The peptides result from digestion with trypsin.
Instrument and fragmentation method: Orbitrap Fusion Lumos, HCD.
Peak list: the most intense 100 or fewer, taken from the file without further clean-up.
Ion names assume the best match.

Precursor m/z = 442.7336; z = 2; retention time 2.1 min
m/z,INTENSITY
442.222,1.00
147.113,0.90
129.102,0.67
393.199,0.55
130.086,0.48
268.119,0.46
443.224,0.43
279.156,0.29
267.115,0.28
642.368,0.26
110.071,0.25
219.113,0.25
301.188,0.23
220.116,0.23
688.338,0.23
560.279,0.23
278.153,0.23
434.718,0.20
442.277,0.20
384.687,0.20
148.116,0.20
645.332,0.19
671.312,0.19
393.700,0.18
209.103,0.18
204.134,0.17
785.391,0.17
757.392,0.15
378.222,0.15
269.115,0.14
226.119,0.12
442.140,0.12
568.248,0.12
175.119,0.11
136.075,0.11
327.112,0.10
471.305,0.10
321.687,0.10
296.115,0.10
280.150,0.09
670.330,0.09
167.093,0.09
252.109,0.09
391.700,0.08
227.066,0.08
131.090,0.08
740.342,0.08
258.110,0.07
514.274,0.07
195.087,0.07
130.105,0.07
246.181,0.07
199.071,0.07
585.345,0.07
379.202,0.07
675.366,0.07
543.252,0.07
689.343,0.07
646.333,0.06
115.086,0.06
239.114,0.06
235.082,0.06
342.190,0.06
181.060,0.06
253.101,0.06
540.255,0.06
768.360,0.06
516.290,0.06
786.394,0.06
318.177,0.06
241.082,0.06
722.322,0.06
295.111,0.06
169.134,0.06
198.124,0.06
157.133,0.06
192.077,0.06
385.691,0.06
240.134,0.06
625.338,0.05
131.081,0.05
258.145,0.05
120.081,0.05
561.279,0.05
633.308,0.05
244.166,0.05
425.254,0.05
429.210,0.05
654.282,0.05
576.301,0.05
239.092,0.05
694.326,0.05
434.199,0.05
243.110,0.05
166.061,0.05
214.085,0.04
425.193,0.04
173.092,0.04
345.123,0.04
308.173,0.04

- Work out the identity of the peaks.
  147.113 y1 | 204.134 y2 | 318.177 y3 | 560.279 y5 | 688.338 y6 | 785.391 y7 | 393.199 y7 2+ | 129.102 y1-H2O | 130.086 y1-NH3 | 429.210 y4-NH3 | 543.252 y5-NH3 | 671.312 y6-NH3 | 768.360 y7-NH3 | 384.687 y7-NH3 2+ | 169.134 a2 | 130.105 y1-H2O isotope | 131.090 y1-NH3 isotope | 148.116 y1 isotope | 393.700 y7 2+ isotope | 561.279 y5 isotope | 689.343 y6 isotope | 786.394 y7 isotope

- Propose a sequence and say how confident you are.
  VPQNQNGK (prob. 99%)